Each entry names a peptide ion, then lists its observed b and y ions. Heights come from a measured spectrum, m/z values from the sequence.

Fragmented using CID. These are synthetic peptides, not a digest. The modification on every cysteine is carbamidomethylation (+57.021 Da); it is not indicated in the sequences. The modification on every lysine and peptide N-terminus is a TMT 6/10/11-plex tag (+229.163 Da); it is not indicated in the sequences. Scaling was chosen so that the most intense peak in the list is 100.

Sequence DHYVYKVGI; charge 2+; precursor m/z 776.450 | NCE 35
[345.20 31] = b1
[454.29 6] = y6(2+)
[482.26 16] = b2
[604.36 6] = y8(2+)
[632.86 74] = b6(2+)
[645.32 47] = b3
[682.39 100] = b7(2+)
[710.90 30] = b8(2+)
[744.39 30] = b4
[808.51 34] = y5
[907.45 39] = b5
[1070.64 23] = y7
[1207.70 38] = y8
[1264.71 1] = b6

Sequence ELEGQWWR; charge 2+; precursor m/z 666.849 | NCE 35
[359.21 38] = b1
[361.20 8] = y2
[472.30 25] = b2
[547.28 12] = y3
[601.34 83] = b3
[675.34 9] = y4
[732.36 100] = y5
[786.42 80] = b5
[861.40 29] = y6
[972.50 76] = b6
[974.48 58] = y7
[1158.58 22] = b7

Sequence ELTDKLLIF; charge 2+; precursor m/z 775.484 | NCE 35
[359.21 4] = b1
[472.30 2] = b2
[523.32 10] = b5(2+)
[573.34 1] = b3
[579.86 27] = b6(2+)
[636.40 100] = b7(2+)
[688.37 25] = b4
[692.94 94] = b8(2+)
[862.60 18] = y5
[977.62 2] = y6
[1078.67 3] = y7
[1191.76 4] = y8
[1271.80 1] = b7

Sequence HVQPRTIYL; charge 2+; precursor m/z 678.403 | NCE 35
[295.17 10] = y2
[367.23 57] = b1
[381.73 2] = y6(2+)
[424.26 21] = b5(2+)
[466.30 65] = b2
[474.78 20] = b6(2+)
[495.29 5] = y8(2+)
[509.30 11] = y4
[531.32 51] = b7(2+)
[594.36 96] = b3
[612.86 76] = b8(2+)
[665.40 5] = y5
[691.41 2] = b4
[762.45 69] = y6
[847.51 1] = b5
[890.51 56] = y7
[989.58 100] = y8
[1061.64 7] = b7
[1224.71 2] = b8

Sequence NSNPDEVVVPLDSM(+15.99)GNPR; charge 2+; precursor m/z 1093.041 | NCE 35
[344.21 3] = b1
[386.21 2] = y3
[431.25 5] = b2
[443.24 2] = y4
[501.74 1] = y9(2+)
[545.29 31] = b3
[590.27 2] = y5
[642.34 8] = b4
[677.30 42] = y6
[757.37 59] = b5
[772.37 1] = y14(2+)
[792.33 4] = y7
[877.92 3] = y16(2+)
[886.41 18] = b6
[905.41 6] = y8
[921.44 11] = y17(2+)
[985.48 51] = b7
[1002.47 100] = y9
[1101.54 7] = y10
[1183.62 97] = b9
[1200.60 9] = y11
[1299.67 13] = y12
[1393.75 3] = b11
[1428.72 34] = y13
[1508.78 51] = b12
[1543.74 3] = y14
[1595.81 2] = b13
[1640.79 21] = y15
[1742.85 2] = b14
[1754.84 5] = y16
[1841.87 8] = y17
[1913.91 5] = b16

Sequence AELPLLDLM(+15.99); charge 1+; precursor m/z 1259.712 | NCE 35
[430.25 10] = b2
[543.33 23] = b3
[640.39 3] = b4
[717.39 9] = y6
[753.47 15] = b5
[830.47 4] = y7
[866.55 27] = b6
[981.58 100] = b7
[1094.67 51] = b8

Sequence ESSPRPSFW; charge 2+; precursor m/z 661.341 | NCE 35
[205.10 10] = y1
[352.17 32] = y2
[359.21 8] = b1
[393.72 70] = b5(2+)
[395.21 1] = y6(2+)
[438.72 2] = y7(2+)
[439.20 2] = y3
[442.25 4] = b6(2+)
[446.24 91] = b2
[482.24 1] = y8(2+)
[485.76 25] = b7(2+)
[533.28 70] = b3
[536.25 56] = y4
[559.30 99] = b8(2+)
[630.33 54] = b4
[692.35 3] = y5
[786.43 43] = b5
[789.40 45] = y6
[876.44 100] = y7
[883.48 1] = b6
[963.47 12] = y8
[970.52 4] = b7
[1117.58 4] = b8

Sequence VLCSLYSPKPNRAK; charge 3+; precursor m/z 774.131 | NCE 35
[329.24 27] = b1
[359.23 7] = y4(2+)
[376.28 75] = y1
[407.76 5] = y5(2+)
[442.32 18] = b2
[447.31 9] = y2
[586.39 14] = y6(2+)
[602.35 32] = b3
[603.41 48] = y3
[634.91 43] = y7(2+)
[678.43 25] = y8(2+)
[689.39 16] = b4
[717.46 27] = y4
[753.94 52] = b9(2+)
[759.96 50] = y9(2+)
[802.47 57] = b5
[814.51 14] = y5
[816.50 16] = y10(2+)
[859.49 52] = b11(2+)
[860.02 59] = y11(2+)
[937.54 16] = b12(2+)
[940.03 34] = y12(2+)
[965.53 11] = b6
[973.06 39] = b13(2+)
[996.58 100] = y13(2+)
[1052.56 18] = b7
[1171.77 20] = y6
[1268.82 7] = y7
[1355.85 7] = y8
[1506.88 2] = b9
[1518.92 2] = y9
[1717.97 2] = b11

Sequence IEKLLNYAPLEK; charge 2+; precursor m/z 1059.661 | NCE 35
[343.25 2] = b1
[376.28 24] = y1
[472.30 7] = b2
[505.32 13] = y2
[585.39 5] = b6(2+)
[618.40 4] = y3
[645.39 1] = y9(2+)
[666.92 6] = b7(2+)
[702.44 15] = b8(2+)
[715.46 100] = y4
[750.96 1] = b9(2+)
[786.49 40] = y5
[807.51 4] = b10(2+)
[824.02 18] = y10(2+)
[829.55 28] = b3
[872.03 12] = b11(2+)
[888.54 19] = y11(2+)
[942.64 42] = b4
[949.56 24] = y6
[1063.60 5] = y7
[1169.77 34] = b6
[1176.68 21] = y8
[1289.77 16] = y9
[1332.83 47] = b7
[1403.87 83] = b8
[1500.92 1] = b9
[1614.00 7] = b10
[1647.02 6] = y10
[1743.05 20] = b11
[1776.07 5] = y11

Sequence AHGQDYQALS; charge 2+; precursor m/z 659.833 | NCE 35
[369.69 1] = b5(2+)
[438.27 1] = b2
[451.22 2] = b6(2+)
[515.25 25] = b7(2+)
[550.77 100] = b8(2+)
[607.31 43] = b9(2+)
[623.35 1] = b4
[738.37 2] = b5
[901.44 3] = b6
[1029.50 1] = b7

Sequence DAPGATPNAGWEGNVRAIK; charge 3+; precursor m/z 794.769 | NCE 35
[345.20 53] = b1
[358.75 1] = y4(2+)
[376.28 21] = y1
[408.29 3] = y5(2+)
[416.23 42] = b2
[489.36 8] = y2
[493.82 38] = y7(2+)
[513.29 4] = b3
[558.34 4] = y8(2+)
[560.40 14] = y3
[570.31 8] = b4
[641.35 21] = b5
[651.38 5] = y9(2+)
[679.89 11] = y10(2+)
[715.41 16] = y11(2+)
[716.50 5] = y4
[742.39 45] = b6
[772.43 41] = y12(2+)
[815.57 3] = y5
[820.96 50] = y13(2+)
[871.48 26] = y14(2+)
[907.00 7] = y15(2+)
[911.96 7] = b16(2+)
[929.61 3] = y6
[935.51 12] = y16(2+)
[947.47 7] = b17(2+)
[953.49 7] = b8
[984.04 100] = y17(2+)
[986.63 12] = y7
[1004.02 9] = b18(2+)
[1019.56 45] = y18(2+)
[1024.53 7] = b9
[1081.55 12] = b10
[1115.67 12] = y8
[1267.63 4] = b11
[1301.75 8] = y9
[1358.77 7] = y10
[1396.67 13] = b12
[1429.81 3] = y11
[1640.91 8] = y13
[1812.99 3] = y15

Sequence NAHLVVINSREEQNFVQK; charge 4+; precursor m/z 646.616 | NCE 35
[252.67 3] = y2(2+)
[276.66 3] = b3(2+)
[302.21 6] = y3(2+)
[333.20 7] = b4(2+)
[375.74 1] = y4(2+)
[376.28 17] = y1
[382.73 11] = b5(2+)
[415.25 1] = b2
[432.27 14] = b6(2+)
[488.81 5] = b7(2+)
[504.33 67] = y2
[531.30 1] = b12(3+)
[545.83 3] = b8(2+)
[552.31 5] = b3
[574.31 7] = y12(3+)
[589.35 3] = b9(2+)
[603.40 24] = y3
[607.33 2] = y13(3+)
[612.00 62] = b14(3+)
[625.83 7] = y8(2+)
[640.36 2] = y14(3+)
[661.02 100] = b15(3+)
[665.39 1] = b4
[667.40 2] = b10(2+)
[694.04 18] = b16(3+)
[703.88 1] = y9(2+)
[731.92 3] = b11(2+)
[736.73 11] = b17(3+)
[747.40 4] = y10(2+)
[750.47 2] = y4
[796.44 5] = b12(2+)
[804.42 5] = y11(2+)
[860.96 16] = y12(2+)
[863.53 1] = b6
[864.51 1] = y5
[910.50 8] = y13(2+)
[917.49 26] = b14(2+)
[960.03 5] = y14(2+)
[991.03 31] = b15(2+)
[992.57 9] = y6
[1016.57 1] = y15(2+)
[1040.56 10] = b16(2+)

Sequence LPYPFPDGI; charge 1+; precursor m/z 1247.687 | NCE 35
[401.20 11] = y4
[440.31 2] = b2
[548.27 2] = y5
[603.37 34] = b3
[645.32 37] = y6
[700.42 1] = b4
[808.39 5] = y7
[847.49 37] = b5
[905.44 77] = y8
[1059.57 100] = b7
[1116.59 6] = b8

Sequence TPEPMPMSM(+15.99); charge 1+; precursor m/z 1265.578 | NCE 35
[481.18 29] = y4
[557.31 49] = b3
[612.22 1] = y5
[654.37 5] = b4
[709.27 47] = y6
[785.41 96] = b5
[838.31 2] = y7
[882.46 2] = b6
[935.37 100] = y8
[1013.50 33] = b7
[1100.53 55] = b8